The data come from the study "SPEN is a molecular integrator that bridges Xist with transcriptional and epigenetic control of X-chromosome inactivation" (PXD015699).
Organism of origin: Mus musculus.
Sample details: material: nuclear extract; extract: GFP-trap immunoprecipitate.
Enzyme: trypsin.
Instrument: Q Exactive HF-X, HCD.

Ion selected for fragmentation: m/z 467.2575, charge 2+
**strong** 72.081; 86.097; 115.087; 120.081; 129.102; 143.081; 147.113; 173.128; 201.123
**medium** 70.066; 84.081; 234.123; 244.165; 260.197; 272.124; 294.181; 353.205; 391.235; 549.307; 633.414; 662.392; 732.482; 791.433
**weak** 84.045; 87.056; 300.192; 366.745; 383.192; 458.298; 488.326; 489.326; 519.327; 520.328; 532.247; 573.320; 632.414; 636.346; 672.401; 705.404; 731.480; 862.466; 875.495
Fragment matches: y1 +K at 147.113, y2 +L at 260.197, y3 +M at 391.235, y5 +SA at 549.307, y6 +I at 662.392, y7 +E at 791.433, y8 +A at 862.466, b2 +AA at 143.081, b3 +E at 272.124, y1-18 at 129.102, a2 at 115.087, immonium E-18 at 84.045, immonium K-17 at 84.081, immonium L/I at 86.097
Top hit: AAEISAMLK
Match probability: 99%
PTMs: none; Elemental formula: C40H72N10O13S; Intensity explained: 46%; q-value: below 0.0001; Source protein: Processing of 1, ribonuclease P/MRP family, (S. cerevisiae) (Pop1, Q8K205); Residues the ladder does not order: S5-A6
Apparently also in the isolation window: SLVLKFPK (2+), giving b2 at 201.123, y2 at 244.165, b3 at 300.192, y4 at 519.327, y5 at 632.414, y6 at 731.480